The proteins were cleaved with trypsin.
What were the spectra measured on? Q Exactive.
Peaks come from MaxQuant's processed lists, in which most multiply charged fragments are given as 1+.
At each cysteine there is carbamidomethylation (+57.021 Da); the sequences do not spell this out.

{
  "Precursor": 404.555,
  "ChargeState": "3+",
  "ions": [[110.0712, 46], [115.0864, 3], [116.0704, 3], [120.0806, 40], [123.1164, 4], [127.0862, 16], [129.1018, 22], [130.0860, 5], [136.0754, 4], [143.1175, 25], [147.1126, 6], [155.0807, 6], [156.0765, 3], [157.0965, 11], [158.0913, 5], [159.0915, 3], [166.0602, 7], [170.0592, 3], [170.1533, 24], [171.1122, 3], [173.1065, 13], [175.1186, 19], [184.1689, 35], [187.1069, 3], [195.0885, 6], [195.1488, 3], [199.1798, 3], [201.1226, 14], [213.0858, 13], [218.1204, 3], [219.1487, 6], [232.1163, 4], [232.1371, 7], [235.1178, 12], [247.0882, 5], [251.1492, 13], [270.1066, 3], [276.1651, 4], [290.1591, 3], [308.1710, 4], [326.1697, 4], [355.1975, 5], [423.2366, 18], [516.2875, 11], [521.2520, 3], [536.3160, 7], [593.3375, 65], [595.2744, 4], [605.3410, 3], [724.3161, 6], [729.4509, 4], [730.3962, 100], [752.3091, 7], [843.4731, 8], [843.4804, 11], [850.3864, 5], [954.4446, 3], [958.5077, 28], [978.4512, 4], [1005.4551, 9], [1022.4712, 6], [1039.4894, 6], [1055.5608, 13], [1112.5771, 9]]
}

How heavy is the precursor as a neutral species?
1210.643 Da. Working: subtract the proton mass 1.00728 from the m/z, then multiply by 3.

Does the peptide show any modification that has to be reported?
Yes, the following: deamidation on N4.

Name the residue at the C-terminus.
R = arginine.

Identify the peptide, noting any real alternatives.
VGPN[Deamidated]LHGIFTR [confident]

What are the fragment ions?
175.12 = y1, 276.17 = y2, 423.24 = y3, 536.32 = y4, 593.34 = y5, 730.40 = y6, 843.48 = y7, 958.51 = y8, 1055.56 = y9, 1112.58 = y10, 157.10 = b2, 158.09 = y1-NH3, 129.10 = a2, 127.09 = internal GP-CO, 143.12 = internal GI-CO, 155.08 = internal GP, 171.11 = internal GI, 195.09 = internal HG, 213.09 = internal PN[Deamidated], 251.15 = internal LH, 270.11 = internal GPN[Deamidated], 308.17 = internal LHG, 326.17 = internal PN[Deamidated]L, 110.07 = H immonium, 120.08 = F immonium

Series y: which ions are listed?
y1, y2, y3, y4, y5, y6, y7, y8, y9 and y10.

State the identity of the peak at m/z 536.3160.
The annotation at m/z 536.3160 is y4, which stands for the last 4 residues (IFTR), charge 1+.